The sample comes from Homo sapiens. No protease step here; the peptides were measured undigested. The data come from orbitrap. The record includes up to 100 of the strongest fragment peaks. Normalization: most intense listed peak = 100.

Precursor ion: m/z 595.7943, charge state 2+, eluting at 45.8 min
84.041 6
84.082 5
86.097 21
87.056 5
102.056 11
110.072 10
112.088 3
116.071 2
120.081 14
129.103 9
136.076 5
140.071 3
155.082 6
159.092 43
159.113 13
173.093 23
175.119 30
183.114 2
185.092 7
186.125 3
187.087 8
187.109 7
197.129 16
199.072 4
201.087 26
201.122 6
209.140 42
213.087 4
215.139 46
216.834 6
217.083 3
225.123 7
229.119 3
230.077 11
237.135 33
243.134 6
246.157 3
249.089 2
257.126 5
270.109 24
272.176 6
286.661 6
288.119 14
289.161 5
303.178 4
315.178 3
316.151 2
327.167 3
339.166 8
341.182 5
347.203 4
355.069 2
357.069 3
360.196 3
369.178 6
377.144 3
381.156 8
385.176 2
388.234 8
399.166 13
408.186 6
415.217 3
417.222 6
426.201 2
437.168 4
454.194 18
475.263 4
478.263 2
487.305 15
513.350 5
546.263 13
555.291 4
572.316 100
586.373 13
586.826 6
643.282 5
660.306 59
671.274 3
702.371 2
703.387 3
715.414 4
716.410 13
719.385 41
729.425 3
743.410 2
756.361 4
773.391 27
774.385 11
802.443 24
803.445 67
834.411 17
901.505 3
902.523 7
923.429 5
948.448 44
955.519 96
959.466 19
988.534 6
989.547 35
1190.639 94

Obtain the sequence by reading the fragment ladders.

Precursor record: m/z 595.7943 | charge 2+ | neutral mass 1189.574 Da.

y series from the C-terminal end, starting value H2O + H+ (19.018):
y1 175.119: +156.101 = R
y2 246.157: +71.038 = A
y3 347.203: +101.046 = T
y4 475.263: +128.060 = Q
y5 572.316: +97.053 = P
y6 719.385: +147.069 = F
y7 834.411: +115.026 = D
y8 948.448: +114.037 = N
Delta mass, final y ion to intact peptide (MH+): 242.13 = tentatively E + L/I, or K + N, order unknown

These steps get as far as [242.13]NDFPQTAR, leaving the gaps open.

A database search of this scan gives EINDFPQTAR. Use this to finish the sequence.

- EI: calculated 242.127, observed 242.13
Total: 1189.573 Da calculated, 1189.574 Da from the precursor.

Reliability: high
Labelled peaks:
175.119	y1
246.157	y2
347.203	y3
475.263	y4
572.316	y5
286.661	y5++
719.385	y6
360.196	y6++
834.411	y7
948.448	y8
243.134	b2
555.291	y5-NH3
225.123	b2-H2O
339.166	b3-H2O
454.194	b4-H2O
102.056	a1
215.139	a2
327.167	int PQT
377.144	int NDF
86.097	Imm-L/I
87.056	Imm-N
112.088	Imm-R-NH3
120.081	Imm-F
Probably mixed in: AESVSEVVVNR, 2+, precursor 594.82. Ions: b2 201.087, b3 288.119, y2 289.161, y3 388.234, y6 715.414, y7 802.443, y8 901.505